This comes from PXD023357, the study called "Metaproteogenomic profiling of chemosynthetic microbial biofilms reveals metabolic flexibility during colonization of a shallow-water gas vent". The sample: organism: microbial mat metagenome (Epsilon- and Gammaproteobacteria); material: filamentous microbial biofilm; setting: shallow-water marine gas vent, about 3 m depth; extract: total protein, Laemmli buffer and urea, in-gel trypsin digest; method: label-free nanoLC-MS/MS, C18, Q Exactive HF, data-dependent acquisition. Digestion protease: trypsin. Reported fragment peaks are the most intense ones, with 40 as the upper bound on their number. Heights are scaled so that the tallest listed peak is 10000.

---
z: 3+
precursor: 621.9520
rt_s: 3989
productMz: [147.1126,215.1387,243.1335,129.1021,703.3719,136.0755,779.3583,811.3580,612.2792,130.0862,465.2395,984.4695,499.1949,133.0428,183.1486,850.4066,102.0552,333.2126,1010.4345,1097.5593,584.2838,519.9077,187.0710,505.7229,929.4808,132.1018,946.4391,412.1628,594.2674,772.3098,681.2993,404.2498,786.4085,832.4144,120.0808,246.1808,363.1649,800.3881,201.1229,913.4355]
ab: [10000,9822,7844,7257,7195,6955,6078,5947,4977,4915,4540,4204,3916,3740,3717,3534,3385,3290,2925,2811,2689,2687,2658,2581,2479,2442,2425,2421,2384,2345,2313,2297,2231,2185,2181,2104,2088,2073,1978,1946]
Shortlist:
1) IEPPGC[Carbamidomethyl]SLC[Carbamidomethyl]M[Oxidation]GNQASVK (99%)
Modifications: carbamidomethylation on C6, carbamidomethylation on C9 and oxidation on M10; Calculated mass: 1862.8325 Da; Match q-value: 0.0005
Peak assignments: imm(E) (102.0552) | y1-H2O (129.1021) | y1-NH3 (130.0862) | imm(C(cam)) (133.0428) | y1 (147.1126) | SL internal (201.1229) | a2 (215.1387) | b2 (243.1335) | y2 (246.1808) | y3 (333.2126) | y4 (404.2498) | PPGC[Carbamidomethyl] internal (412.1628) | PPGC[Carbamidomethyl]S internal (499.1949) | y9++ (505.7229) | PPGC[Carbamidomethyl]SL internal (612.2792) | y7 (703.3719) | y15-CH4SO++ (779.3583) | y8-CH4SO (786.4085) | y15++ (811.3580) | y8 (850.4066) | y9-CH4SO (946.4391) | y9 (1010.4345)